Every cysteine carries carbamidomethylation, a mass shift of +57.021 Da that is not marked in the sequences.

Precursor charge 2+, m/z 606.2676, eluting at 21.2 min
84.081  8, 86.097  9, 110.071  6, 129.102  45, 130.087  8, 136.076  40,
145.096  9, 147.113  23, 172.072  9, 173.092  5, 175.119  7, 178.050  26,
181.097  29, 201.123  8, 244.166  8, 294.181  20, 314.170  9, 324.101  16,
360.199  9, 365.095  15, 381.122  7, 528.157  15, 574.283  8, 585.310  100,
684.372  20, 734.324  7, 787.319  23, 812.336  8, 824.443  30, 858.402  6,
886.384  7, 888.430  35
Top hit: YCGM(ox)VPQGAGR, very high
Molecular formula: C49H78N16O16S2
Monoisotopic mass: 1210.5223 Da
Mass error: -1.4 ppm
Matched intensity: 46%
Order not shown by the fragments: Y1-C2, P6-Q7, G8-G10
Fragment annotation: 585.310 -> y6, 136.076 -> imm(Y), 888.430 -> y9, 684.372 -> y7, 324.101 -> b2, 528.157 -> b4, 365.095 -> int. CGM(ox), 360.199 -> y4, 381.122 -> b3, 175.119 -> y1

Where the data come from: Sampled organism(s): Nasonia vitripennis. Protein cleavage by trypsin. The data come from Q Exactive HF.